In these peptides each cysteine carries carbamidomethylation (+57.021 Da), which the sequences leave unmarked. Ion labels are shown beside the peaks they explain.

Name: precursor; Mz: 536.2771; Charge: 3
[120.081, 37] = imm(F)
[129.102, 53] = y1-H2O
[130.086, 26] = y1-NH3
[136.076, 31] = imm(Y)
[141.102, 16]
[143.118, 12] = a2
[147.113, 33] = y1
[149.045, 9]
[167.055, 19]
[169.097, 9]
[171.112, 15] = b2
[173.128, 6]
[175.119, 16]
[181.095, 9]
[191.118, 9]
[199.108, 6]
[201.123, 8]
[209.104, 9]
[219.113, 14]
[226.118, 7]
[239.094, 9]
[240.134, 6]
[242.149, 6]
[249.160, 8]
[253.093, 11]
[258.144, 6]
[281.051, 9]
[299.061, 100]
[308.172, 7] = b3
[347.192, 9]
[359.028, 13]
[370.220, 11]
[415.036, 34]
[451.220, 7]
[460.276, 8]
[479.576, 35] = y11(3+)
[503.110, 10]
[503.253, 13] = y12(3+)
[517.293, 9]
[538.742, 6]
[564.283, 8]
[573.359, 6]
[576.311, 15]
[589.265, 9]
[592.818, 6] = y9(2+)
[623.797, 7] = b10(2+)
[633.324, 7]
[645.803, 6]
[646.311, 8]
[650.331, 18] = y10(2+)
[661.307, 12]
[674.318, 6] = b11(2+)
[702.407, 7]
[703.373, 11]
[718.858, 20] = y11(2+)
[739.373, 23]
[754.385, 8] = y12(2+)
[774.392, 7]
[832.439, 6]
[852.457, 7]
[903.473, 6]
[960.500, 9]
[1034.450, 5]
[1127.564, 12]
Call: VAHDYEFLRDTLK
Confidence in the match: 0.99
Mods: none
Elemental formula: C73H111N19O22
Mass error: -3.5 ppm
Explained intensity: 37%
Bonds covered: 7 of 12
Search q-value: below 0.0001
Organism: Nasonia vitripennis
Observed mass: 1605.809 Da
Residues whose order the peaks leave open: Y5-D10

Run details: Source organism: Nasonia vitripennis. Digested with trypsin. The experiment used Q Exactive HF as its mass spectrometer.